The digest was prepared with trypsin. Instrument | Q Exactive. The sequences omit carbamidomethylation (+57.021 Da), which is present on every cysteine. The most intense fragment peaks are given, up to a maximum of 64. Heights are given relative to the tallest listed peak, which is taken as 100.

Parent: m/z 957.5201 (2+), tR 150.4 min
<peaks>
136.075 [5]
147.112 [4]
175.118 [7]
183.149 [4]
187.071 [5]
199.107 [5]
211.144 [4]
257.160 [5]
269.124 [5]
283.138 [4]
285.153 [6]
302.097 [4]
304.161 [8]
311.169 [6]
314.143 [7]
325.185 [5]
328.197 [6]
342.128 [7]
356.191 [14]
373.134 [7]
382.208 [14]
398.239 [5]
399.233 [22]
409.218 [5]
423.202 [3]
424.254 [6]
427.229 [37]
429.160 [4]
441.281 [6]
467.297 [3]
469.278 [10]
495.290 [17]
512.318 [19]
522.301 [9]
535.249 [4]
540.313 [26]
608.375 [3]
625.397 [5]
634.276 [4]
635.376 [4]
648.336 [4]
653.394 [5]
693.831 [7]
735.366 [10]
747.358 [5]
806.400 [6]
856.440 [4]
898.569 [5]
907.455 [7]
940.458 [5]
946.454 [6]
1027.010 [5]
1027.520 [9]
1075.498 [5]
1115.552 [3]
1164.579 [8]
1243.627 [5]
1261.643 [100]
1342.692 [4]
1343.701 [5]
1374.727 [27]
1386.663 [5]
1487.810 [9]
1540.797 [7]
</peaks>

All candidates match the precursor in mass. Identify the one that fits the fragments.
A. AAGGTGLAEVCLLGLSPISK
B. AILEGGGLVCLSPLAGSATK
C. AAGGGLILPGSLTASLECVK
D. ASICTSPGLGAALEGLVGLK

C, which is AAGGGLILPGSLTASLECVK. Series b and y, matched ions: 1 for A, 2 for B, 14 for C and 1 for D.

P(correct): 0.99
Labelled peaks: 147.112 y(1)+, 183.149 int LP-CO, 211.144 int LP, 285.153 int GGGL, 314.143 b(5)+, 399.233 a(6)+, 409.218 b(6)-H2O+, 427.229 b(6)+, 512.318 a(7)+, 522.301 b(7)-H2O+, 535.249 y(4)+, 540.313 b(7)+, 625.397 a(8)+, 635.376 b(8)-H2O+, 648.336 y(5)+, 653.394 b(8)+, 735.366 y(6)+, 806.400 y(7)+, 907.455 y(8)+, 1164.579 y(11)+, 1243.627 y(12)-H2O+, 1261.643 y(12)+, 1374.727 y(13)+, 1487.810 y(14)+